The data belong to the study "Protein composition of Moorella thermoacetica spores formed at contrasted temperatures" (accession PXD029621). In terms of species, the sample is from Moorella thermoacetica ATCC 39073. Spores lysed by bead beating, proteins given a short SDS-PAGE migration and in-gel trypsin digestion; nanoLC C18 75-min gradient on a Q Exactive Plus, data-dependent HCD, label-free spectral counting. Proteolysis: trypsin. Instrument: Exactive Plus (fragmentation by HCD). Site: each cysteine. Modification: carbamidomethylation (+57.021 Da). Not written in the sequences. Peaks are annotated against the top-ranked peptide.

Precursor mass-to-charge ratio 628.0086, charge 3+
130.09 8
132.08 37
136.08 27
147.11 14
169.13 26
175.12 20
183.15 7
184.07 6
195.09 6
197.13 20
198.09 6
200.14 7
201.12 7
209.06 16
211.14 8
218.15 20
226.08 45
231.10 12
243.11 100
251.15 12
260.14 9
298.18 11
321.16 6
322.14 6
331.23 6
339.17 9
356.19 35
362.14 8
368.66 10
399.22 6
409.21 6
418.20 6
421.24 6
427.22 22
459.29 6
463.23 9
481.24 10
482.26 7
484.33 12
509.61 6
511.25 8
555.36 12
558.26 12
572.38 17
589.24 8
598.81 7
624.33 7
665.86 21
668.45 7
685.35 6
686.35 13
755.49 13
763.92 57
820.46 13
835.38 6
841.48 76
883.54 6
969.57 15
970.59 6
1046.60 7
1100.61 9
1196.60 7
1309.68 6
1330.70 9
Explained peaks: 147.11 (y1 +K), 218.15 (y2 +A), 331.23 (y3 +I), 459.29 (y5 +GA), 572.38 (y6 +I), 841.48 (y9 +PGD), 421.24 (y9++), 969.57 (y10 +K), 1100.61 (y11 +M), 1330.70 (y13 +TE), 665.86 (y13++), 763.92 (y15++ +PV), 509.61 (y15+++), 820.46 (y16++ +L), 243.11 (b2 +NQ), 356.19 (b3 +L), 130.09 (y1-NH3), 200.14 (y2-H2O), 201.12 (y2-NH3), 226.08 (b2-NH3), 339.17 (b3-NH3), 169.13 (int(PV-CO)), 183.15 (int(LP-CO)), 197.13 (int(PV)), 211.14 (int(LP)), 231.10 (int(TE)), 260.14 (int(MK)), 298.18 (int(PVT)), 362.14 (int(TEM)), 427.22 (int(PVTE)), 511.25 (int(PGDIGA)), 558.26 (int(PVTEM)), 686.35 (int(PVTEMK))
Candidate: NQLPVTEMKPGDIGAIAK
Certainty: very high
Alternative assignments: none in contention
Modified residues: none
Formula: C82H140N22O26S
Calculated monoisotopic mass: 1881.0030 Da
Mass error: +0.5 ppm
Matched intensity: 68%
Bond coverage: 11 of 17
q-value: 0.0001
Observed mass: 1881.004 Da